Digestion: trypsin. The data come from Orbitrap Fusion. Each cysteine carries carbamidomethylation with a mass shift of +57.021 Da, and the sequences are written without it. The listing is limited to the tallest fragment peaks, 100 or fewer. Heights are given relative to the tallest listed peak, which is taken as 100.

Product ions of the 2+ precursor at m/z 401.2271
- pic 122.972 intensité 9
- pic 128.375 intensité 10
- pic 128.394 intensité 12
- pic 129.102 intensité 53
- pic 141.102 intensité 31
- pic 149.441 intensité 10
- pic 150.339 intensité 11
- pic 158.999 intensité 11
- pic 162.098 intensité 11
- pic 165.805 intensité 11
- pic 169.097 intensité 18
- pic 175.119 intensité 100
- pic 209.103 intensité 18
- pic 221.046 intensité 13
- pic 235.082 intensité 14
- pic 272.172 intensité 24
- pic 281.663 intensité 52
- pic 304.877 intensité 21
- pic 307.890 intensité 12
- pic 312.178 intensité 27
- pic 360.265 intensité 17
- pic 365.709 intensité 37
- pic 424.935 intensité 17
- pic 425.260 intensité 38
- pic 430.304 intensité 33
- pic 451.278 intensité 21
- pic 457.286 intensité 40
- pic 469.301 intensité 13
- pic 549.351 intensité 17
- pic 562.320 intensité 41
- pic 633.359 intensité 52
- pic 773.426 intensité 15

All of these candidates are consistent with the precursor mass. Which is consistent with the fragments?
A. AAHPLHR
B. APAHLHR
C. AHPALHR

B fits best. Matched b and y fragment ions: 4 for A, 8 for B and 5 for C.

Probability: 0.99
Annotated peaks:
m/z 175.119: y1
m/z 312.178: y2
m/z 425.260: y3
m/z 562.320: y4
m/z 281.663: y4++
m/z 633.359: y5
m/z 365.709: y6++
m/z 169.097: b2
m/z 141.102: a2
m/z 209.103: internal AH